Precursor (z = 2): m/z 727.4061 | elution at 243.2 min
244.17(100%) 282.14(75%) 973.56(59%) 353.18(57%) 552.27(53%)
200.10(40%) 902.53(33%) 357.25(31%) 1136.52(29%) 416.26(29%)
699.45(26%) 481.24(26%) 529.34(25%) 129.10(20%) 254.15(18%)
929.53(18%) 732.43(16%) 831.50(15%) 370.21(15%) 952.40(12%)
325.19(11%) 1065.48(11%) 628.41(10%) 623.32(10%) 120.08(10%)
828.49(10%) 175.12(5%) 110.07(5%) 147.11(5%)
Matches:
1. [Gln->pyro-Glu]-QAVAQAAVDFILPK, probability 99%
Molecular formula: C68H108N16O19
Calculated mass: 1452.7977 Da
Explained intensity: 77%
Precursor neutral mass: 1452.798 Da
Order not fixed by the main ion series: Q1-V3, D9-I11
Annotation: 147.11 [y1], 244.17 [y2], 357.25 [y3], 732.43 [y6], 831.50 [y7], 902.53 [y8], 973.56 [y9], 282.14 [b3], 353.18 [b4], 481.24 [b5], 552.27 [b6], 623.32 [b7], 129.10 [y1-H2O], 254.15 [a3], 325.19 [a4], 200.10 [internal-AQ], 370.21 [internal-AVAQ], 120.08 [imm F]
Another precursor seems to contribute: DILHDQDDLALTEAVIGLAR (3+, m/z 726.72): 175.12 [y1], 416.26 [y4], 529.34 [y5], 628.41 [y6], 699.45 [y7], 828.49 [y8], 952.40 [b8], 1065.48 [b9], 1136.52 [b10]

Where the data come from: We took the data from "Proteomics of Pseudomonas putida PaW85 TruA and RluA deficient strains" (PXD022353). The sample was obtained from Pseudomonas putida KT2440. Conditions of this sample: strain: PaW85 (KT2440 isogenic); material: whole cells; genotype: wild type; medium: M9 glucose + casamino acids; time: mid-log phase. Protein cleavage by trypsin. These spectra were measured on LTQ Orbitrap XL.